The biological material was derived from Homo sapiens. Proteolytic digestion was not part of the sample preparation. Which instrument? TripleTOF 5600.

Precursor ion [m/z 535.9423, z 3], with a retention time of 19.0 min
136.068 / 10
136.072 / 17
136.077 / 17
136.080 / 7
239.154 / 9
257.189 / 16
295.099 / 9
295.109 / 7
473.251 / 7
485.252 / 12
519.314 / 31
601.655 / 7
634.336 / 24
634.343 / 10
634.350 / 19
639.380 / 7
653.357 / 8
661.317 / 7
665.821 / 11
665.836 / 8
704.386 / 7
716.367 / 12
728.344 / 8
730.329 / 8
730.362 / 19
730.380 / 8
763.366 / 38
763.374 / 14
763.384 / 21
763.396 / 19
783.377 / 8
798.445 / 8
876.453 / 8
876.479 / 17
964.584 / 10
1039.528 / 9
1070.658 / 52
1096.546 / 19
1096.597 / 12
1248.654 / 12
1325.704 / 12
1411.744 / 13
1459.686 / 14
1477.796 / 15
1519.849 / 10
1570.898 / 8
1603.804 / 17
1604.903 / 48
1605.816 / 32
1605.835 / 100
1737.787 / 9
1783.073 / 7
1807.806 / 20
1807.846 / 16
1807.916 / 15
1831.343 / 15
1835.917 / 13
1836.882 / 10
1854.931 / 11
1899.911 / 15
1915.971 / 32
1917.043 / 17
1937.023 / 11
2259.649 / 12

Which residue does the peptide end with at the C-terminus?
Arginine (R)

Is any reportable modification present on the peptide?
None to report.

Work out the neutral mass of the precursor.
1604.805 Da, calculated as (m/z − 1.00728) × 3.

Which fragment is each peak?
1605.816 is prec; 519.314 is y4; 634.336 is y5; 730.362 is b6; 1096.546 is y9; 136.077 is immonium Y; 763.374 is y6; 1459.686 is y12-H2O; 716.367 is b12++; 665.821 is y11++; 1039.528 is y8; 876.453 is y7

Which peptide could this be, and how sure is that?
1) KFAYGYIEDLKCR: 99%

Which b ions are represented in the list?
b6 and b12.

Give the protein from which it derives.
Leukocyte elastase inhibitor (SERPINB1, P30740), residues 203 to 215.

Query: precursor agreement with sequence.
That is an error of +1.8 ppm, since the calculated m/z is 535.9413.

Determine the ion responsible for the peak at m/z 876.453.
m/z 876.453 is due to y7, that is, the last 7 residues (IEDLKCR), charge 1+.